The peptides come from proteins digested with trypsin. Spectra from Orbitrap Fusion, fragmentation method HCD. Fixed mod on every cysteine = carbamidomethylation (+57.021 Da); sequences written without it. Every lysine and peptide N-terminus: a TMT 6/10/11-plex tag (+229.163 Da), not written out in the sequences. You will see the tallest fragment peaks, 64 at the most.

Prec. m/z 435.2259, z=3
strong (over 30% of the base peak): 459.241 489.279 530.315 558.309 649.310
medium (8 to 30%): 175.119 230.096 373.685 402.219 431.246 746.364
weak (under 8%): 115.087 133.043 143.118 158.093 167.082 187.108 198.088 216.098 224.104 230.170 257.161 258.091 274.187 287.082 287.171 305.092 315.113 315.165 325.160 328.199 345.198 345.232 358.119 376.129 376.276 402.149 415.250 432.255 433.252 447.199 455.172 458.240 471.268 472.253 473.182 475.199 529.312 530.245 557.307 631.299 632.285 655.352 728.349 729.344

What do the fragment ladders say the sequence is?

Precursor: m/z 435.2259; charge: 3+; neutral mass: 1302.656 Da.

y ions: C-terminus first, starting mass water plus a proton (19.018):
y1 175.119: +156.101 = R
y2 274.187: +99.068 = V
y4 432.255: +158.068 = perhaps A + S, or G + T (order unknown)
y5 489.279: +57.024 = G
y6 649.310: +160.031 = C(+57.02)
y7 746.364: +97.054 = P
Delta mass, final y ion to intact peptide (MH+): 557.30 = a gap, left open

Start at 1.007 (a proton) and follow the b series from the N-terminus:
b1 345.198: +344.191 = D with the terminal +229.16
b2 402.219: +57.021 = G
b3 459.241: +57.022 = G
b4 558.309: +99.068 = V

Reading, N- to C-terminus: DGGVPCG[gap 158.068]VR (unresolved stretches are given as masses).

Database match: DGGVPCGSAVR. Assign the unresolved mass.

The gap of 158.068 is SA, calculated 158.069.
Whole peptide: calculated 1302.655 Da, measured 1302.656.

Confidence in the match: 99%
Ions assigned: 133.04 -> immonium C(cam), 158.09 -> y1-NH3, 175.12 -> y1, 198.09 -> internal-GSA-H2O, 216.10 -> internal-GSA, 230.10 -> internal-PC-CO, 230.17 -> tag ion, 257.16 -> y2-NH3, 258.09 -> internal-PC, 274.19 -> y2, 287.08 -> internal-CGS-H2O, 305.09 -> internal-CGS, 315.11 -> internal-PCG, 315.17 -> internal-GSAV, 325.16 -> y6++, 328.20 -> y3-NH3, 345.20 -> b1, 373.69 -> y7++, 376.13 -> internal-CGSA, 402.22 -> b2, 431.25 -> a3, 432.26 -> y4, 459.24 -> b3, 471.27 -> y5-H2O, 472.25 -> y5-NH3, 473.18 -> internal-PCGSA, 489.28 -> y5, 530.32 -> a4, 558.31 -> b4, 631.30 -> y6-H2O, 632.29 -> y6-NH3, 649.31 -> y6, 728.35 -> y7-H2O, 746.36 -> y7